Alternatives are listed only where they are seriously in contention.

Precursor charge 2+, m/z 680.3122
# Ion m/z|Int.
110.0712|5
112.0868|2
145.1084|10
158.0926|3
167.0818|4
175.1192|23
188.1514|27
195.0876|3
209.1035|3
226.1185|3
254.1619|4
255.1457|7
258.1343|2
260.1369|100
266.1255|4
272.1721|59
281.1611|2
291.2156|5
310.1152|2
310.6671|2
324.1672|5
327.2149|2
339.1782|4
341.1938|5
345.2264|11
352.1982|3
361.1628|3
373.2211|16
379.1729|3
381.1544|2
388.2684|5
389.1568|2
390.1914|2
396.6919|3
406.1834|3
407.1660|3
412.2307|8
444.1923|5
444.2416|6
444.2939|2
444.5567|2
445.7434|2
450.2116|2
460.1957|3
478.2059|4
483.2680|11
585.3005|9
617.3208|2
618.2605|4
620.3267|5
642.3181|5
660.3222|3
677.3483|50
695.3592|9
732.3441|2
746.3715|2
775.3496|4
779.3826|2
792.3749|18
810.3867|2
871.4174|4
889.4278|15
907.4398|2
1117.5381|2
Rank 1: [iTRAQ4plex]-DLPDGHAAS[Phospho]PR (confidence 99%)
Calculated mass: 1358.6102 Da; Precursor error: -0.2 ppm; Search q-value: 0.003; From protein: Calmodulin-regulated spectrin-associated protein 3 (CAMSAP3, Q9P1Y5); Protein positions: 326-336; Observed mass: 1358.610 Da
Peak identities: 110.0712: Imm-H, 112.0868: Imm-R-NH3, 145.1084: whole tag, 158.0926: y1-NH3+, 175.1192: y1+, 195.0876: internal GH, 209.1035: internal HA, 254.1619: y2-H2O+, 255.1457: y2-NH3+, 260.1369: b1+, 266.1255: internal GHA, 272.1721: y2+, 310.1152: internal DGH, 310.6671: y6-H3PO4++, 339.1782: y7-H3PO4++, 341.1938: y3-H3PO4+, 345.2264: a2+, 373.2211: b2+, 381.1544: internal DGHA, 390.1914: b6++, 396.6919: y8-H3PO4++, 407.1660: internal PDGH, 412.2307: y4-H3PO4+, 478.2059: internal PDGHA, 483.2680: y5-H3PO4+, 585.3005: b4+, 620.3267: y6-H3PO4+, 642.3181: b5+, 677.3483: y7-H3PO4+, 779.3826: b6+, 792.3749: y8-H3PO4+, 889.4278: y9-H3PO4+

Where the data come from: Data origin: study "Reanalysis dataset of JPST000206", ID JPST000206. Organism(s): Homo sapiens. The sample: strain: HCT116; material: cells; extract: IMAC phosphopeptide enrichment; itraq mix: metastatic clone (116, 117) and non-metastatic parent clone (114, 115). Protease: trypsin. The mass spectrometer used for acquisition was LTQ Orbitrap Velos.